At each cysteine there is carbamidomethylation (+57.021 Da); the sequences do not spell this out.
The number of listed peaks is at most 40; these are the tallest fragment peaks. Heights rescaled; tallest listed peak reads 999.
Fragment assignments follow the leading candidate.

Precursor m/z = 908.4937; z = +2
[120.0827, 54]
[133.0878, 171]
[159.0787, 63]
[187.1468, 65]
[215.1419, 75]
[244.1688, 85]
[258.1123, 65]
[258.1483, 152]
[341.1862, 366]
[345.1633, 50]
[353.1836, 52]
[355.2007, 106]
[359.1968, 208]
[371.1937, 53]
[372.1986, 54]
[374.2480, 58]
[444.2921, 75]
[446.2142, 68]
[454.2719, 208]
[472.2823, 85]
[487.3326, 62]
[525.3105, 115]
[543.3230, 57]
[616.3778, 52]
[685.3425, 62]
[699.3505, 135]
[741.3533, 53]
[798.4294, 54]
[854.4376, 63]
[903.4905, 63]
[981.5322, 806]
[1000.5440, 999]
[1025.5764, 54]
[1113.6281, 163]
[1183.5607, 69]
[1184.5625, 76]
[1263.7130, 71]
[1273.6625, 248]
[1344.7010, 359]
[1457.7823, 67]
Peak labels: 159.0787 [b2], 187.1468 [int. TI-CO], 215.1419 [int. TI], 258.1483 [b3], 341.1862 [b4-H2O], 345.1633 [int. IAC], 359.1968 [b4], 374.2480 [y3], 446.2142 [int. TIAC], 454.2719 [b5-H2O], 472.2823 [b5], 487.3326 [y4], 525.3105 [b6-H2O], 543.3230 [b6], 616.3778 [y5], 685.3425 [b7-H2O], 798.4294 [b8-H2O], 903.4905 [y8], 1000.5440 [y9], 1113.6281 [y10], 1273.6625 [y11], 1344.7010 [y12], 1457.7823 [y13]
Top candidate: TGVTIACLPGTEELNLK (0.99)
Formula: C78H134N20O27S
Error: +15.4 ppm
Matched intensity: 64%
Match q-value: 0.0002
Source protein: Cys-tRNA(Pro)/Cys-tRNA(Cys) deacylase (ybaK, A0AAW9K1J4)
Location: 61-77
Measured neutral mass: 1814.973 Da

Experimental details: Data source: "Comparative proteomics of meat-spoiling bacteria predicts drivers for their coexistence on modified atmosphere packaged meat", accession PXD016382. Conditions of this sample: material: bacterial cells; medium: meat simulation medium; time: exponential growth phase. The proteins underwent trypsin digestion. Spectra were recorded on Q Exactive HF-X using HCD fragmentation.